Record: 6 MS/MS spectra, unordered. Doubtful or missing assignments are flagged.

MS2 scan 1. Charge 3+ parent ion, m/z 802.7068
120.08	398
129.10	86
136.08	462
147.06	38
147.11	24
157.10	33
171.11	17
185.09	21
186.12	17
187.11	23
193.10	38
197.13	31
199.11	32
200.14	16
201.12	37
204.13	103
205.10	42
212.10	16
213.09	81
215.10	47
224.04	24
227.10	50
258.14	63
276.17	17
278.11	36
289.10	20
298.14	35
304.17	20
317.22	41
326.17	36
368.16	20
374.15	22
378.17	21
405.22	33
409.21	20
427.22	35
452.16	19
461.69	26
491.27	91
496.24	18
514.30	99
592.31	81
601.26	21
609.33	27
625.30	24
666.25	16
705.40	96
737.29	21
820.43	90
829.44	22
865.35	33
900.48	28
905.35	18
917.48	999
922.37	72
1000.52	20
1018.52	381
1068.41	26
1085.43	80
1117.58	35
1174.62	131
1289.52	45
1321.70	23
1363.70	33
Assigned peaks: 147.11 y1 +K, 204.13 y2 +G, 317.22 y3 +L, 491.27 y4 +C[+71.0371], 592.31 y5 +T, 705.40 y6 +L, 820.43 y7 +D, 917.48 y8 +P, 1018.52 y9 +T, 1117.58 y10 +V, 1174.62 y11 +G, 1321.70 y12 +F, 215.10 b2 +VD, 378.17 b3 +Y, 666.25 b5 +NC[+71.0371], 737.29 b6 +A, 865.35 b7 +Q, 922.37 b8 +G, 1085.43 b9 +Y, 1289.52 b11 +FG, 129.10 y1-H2O, 186.12 y2-H2O, 1000.52 y9-H2O, 905.35 b8-NH3, 1068.41 b9-NH3, 187.11 a2, 157.10 GV internal, 171.11 LG internal, 185.09 PD-CO internal, 199.11 TP internal, 201.12 VT internal, 205.10 FG internal, 213.09 PD internal, 258.14 GVT internal, 278.11 YN internal, 289.10 NC[+71.0371] internal, 304.17 FGV internal, 326.17 PDL internal, 368.16 GYF internal, 374.15 C[+71.0371]AQ internal, 405.22 FGVT internal, 427.22 TPDL internal, 601.26 PDLTC[+71.0371] internal, 120.08 immonium F, 136.08 immonium Y
Top hit: VDYNC[+71.0371]AQGYFGVTPDLTC[+71.0371]LGK
ID confidence: high, 90%
Close rivals: none
From protein: Glutamate-1-semialdehyde 2,1-aminomutase (hemL, P30949)

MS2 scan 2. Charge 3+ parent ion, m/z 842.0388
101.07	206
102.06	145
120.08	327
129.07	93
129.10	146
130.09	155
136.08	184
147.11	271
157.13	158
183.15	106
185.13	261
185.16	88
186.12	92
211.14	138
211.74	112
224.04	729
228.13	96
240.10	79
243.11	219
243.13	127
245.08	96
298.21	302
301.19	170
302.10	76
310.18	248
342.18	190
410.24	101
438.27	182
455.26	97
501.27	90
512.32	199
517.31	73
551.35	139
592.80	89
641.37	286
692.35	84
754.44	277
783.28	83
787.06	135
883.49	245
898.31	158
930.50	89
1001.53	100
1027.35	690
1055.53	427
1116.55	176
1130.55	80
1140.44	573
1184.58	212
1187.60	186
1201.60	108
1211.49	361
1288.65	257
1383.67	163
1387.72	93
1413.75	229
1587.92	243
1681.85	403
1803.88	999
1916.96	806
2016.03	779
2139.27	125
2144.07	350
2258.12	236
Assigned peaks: -
Top hit: no confident match

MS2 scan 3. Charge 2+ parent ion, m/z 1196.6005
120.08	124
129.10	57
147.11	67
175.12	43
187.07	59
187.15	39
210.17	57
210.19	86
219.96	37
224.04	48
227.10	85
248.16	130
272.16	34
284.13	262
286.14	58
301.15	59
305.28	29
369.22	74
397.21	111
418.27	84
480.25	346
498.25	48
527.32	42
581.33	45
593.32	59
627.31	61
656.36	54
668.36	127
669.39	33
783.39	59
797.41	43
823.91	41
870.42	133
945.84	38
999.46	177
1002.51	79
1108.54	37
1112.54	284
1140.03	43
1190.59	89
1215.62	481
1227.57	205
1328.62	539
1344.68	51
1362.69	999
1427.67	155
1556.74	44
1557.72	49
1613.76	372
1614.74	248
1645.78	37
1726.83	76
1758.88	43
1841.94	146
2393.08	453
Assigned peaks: -
Top hit: unidentified

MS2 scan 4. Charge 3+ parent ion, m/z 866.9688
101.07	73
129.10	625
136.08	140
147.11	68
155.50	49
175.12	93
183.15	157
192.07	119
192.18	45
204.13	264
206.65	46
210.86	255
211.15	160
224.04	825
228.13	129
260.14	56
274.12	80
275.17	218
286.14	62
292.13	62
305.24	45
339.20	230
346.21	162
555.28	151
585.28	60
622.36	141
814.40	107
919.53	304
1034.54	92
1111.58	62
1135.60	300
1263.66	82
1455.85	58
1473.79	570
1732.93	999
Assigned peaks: -
Top hit: none found

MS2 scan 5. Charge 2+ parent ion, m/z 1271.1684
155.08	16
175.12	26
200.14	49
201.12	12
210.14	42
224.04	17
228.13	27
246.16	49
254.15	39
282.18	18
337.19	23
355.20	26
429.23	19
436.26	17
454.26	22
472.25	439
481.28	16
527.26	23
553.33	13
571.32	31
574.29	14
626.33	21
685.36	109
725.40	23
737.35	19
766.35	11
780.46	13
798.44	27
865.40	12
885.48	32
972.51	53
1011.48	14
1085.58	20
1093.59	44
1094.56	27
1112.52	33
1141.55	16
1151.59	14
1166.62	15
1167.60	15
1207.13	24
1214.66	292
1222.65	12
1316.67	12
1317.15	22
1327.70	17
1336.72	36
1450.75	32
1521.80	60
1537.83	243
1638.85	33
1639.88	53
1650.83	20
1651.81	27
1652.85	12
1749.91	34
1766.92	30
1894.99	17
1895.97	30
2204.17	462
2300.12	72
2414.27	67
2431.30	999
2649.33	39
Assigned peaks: -
Top hit: none found

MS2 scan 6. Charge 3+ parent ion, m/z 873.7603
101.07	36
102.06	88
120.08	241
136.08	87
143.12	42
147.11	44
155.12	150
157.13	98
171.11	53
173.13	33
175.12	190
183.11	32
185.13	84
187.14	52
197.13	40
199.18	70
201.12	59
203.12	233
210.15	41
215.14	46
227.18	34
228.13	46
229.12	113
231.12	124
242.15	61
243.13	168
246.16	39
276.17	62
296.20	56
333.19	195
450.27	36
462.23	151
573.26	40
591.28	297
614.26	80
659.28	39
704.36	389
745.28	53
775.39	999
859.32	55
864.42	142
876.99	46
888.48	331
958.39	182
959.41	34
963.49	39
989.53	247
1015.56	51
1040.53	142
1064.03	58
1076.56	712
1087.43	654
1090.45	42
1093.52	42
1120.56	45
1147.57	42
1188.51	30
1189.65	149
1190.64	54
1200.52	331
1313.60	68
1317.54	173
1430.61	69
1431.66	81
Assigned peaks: -
Top hit: no reliable match

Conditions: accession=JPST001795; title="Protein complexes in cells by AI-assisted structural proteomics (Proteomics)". Sample source (organism): Bacillus subtilis subsp. subtilis str. 168. In-cell crosslinking mass spectrometry (DSSO crosslinker) and co-fractionation mass spectrometry were combined to identify protein–protein interactions in Bacillus subtilis 168. The interactions were then modelled with AlphaFold-Multimer. A whole-cell label-free proteome of untreated cells was used to estimate protein abundance. The sample: strain: 168. Proteolysis: trypsin. Spectra from Q Exactive.